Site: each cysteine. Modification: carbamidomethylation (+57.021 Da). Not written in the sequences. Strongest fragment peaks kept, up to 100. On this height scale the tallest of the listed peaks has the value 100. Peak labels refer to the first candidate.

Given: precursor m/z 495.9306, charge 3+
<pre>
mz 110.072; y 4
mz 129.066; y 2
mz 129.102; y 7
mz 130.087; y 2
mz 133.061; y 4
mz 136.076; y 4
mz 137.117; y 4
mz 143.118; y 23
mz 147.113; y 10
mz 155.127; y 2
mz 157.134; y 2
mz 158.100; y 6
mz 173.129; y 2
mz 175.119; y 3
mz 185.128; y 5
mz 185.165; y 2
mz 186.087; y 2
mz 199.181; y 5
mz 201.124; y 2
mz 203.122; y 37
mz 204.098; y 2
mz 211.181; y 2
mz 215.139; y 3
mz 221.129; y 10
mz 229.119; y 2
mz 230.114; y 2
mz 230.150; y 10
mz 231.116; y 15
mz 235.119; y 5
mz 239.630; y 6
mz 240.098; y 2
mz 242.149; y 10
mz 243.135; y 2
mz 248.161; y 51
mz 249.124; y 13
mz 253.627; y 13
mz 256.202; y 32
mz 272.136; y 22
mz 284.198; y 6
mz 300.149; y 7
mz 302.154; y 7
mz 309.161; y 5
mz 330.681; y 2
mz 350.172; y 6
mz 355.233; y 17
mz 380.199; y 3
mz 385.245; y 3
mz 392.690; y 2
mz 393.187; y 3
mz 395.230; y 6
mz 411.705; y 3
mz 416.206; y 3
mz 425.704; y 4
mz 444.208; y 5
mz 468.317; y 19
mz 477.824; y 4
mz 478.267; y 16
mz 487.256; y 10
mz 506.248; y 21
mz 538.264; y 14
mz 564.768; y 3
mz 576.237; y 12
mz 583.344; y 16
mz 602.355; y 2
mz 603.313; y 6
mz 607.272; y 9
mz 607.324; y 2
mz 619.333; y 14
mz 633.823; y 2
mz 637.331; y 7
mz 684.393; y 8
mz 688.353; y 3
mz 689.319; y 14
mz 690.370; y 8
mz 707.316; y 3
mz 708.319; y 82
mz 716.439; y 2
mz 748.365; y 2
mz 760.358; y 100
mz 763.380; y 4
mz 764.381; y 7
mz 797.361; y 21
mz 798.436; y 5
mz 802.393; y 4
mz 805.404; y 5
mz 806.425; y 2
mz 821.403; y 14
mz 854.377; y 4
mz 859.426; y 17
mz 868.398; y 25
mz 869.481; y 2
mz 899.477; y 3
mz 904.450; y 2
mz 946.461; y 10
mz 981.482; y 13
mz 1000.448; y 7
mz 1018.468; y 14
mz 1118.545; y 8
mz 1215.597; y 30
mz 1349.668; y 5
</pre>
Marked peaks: 110.072 (imm H) | 185.128 (y1) | 235.119 (b2-NH3) | 242.149 (y2) | 243.135 (b4-NH3++) | 309.161 (b5++) | 355.233 (y3) | 393.187 (b7-NH3++) | 468.317 (y4) | 583.344 (y5) | 684.393 (y6) | 688.353 (b6) | 798.436 (y7) | 802.393 (b7) | 869.481 (y8) | 1018.468 (b9) | 1349.668 (y12)
Match: K(+8)DLHDANTDLIGR(+10), fairly high, 90%
PTMs: a heavy SILAC label on K1 and a heavy SILAC label on R13
Calculated mass: 1484.7702 Da
Precursor mass error: -0.2 ppm
Intensity explained: 13%
Observed mass: 1484.770 Da
Order taken from the database: D2-D5

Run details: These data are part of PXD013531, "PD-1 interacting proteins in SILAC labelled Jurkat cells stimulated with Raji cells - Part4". The material is from Homo sapiens. Recorded for this sample: strain: Jurkat T cells with heavy-labelled Raji B cells; material: PD-1-OST affinity-purified complexes from cell lysate; extract: Strep-Tactin affinity purification. The digesting enzyme was trypsin. Mass spectrometer: Orbitrap Fusion Lumos. Fragments with a clear isotope pattern were recalculated as singly charged ions.